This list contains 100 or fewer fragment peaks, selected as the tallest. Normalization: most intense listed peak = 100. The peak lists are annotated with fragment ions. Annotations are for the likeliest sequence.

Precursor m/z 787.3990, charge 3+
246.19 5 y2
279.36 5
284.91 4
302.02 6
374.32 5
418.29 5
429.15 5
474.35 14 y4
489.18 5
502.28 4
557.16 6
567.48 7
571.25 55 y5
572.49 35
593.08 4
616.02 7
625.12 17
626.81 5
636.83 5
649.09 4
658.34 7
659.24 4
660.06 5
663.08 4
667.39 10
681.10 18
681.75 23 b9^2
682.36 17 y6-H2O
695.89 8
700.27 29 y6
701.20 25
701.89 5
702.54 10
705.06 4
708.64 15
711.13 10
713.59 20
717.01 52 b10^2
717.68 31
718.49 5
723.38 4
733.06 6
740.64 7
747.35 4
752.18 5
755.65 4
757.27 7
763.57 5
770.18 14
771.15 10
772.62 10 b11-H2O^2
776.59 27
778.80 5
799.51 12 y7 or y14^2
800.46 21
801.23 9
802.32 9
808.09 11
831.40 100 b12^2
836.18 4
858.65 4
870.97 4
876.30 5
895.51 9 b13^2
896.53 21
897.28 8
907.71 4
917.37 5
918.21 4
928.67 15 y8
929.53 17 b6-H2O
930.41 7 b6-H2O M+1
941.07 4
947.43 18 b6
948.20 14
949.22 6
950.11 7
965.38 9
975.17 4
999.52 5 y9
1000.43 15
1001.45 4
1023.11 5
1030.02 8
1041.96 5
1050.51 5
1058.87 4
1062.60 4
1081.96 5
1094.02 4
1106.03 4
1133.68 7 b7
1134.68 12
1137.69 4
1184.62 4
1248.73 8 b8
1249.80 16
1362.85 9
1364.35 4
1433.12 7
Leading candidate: (tmt)-WMTDALWDLAEVEPDLAR
Estimated probability: 99%
Other candidates: none close
Chemical formula: C104[13C]4H163N24[15N]O32S | Theoretical neutral mass: 2359.1721 Da | Mass error: +1.3 ppm | Bonds covered: 9 of 17 | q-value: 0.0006 | Species: Paratrimastix pyriformis | Stretches of unproven order: W1-L6, E11-V12, D15-L16, A17-R18

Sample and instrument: The sample under study is from Paratrimastix pyriformis. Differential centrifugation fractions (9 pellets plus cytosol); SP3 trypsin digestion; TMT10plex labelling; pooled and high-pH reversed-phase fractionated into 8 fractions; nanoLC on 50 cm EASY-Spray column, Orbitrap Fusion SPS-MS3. Experimental condition: material: cells; tmt channels: differential centrifugation subcellular fractions (LOPIT). For digestion, trypsin was used. The spectra come from Orbitrap Fusion, and fragmentation was by CID. Fragment m/z values are accurate only to about 0.5.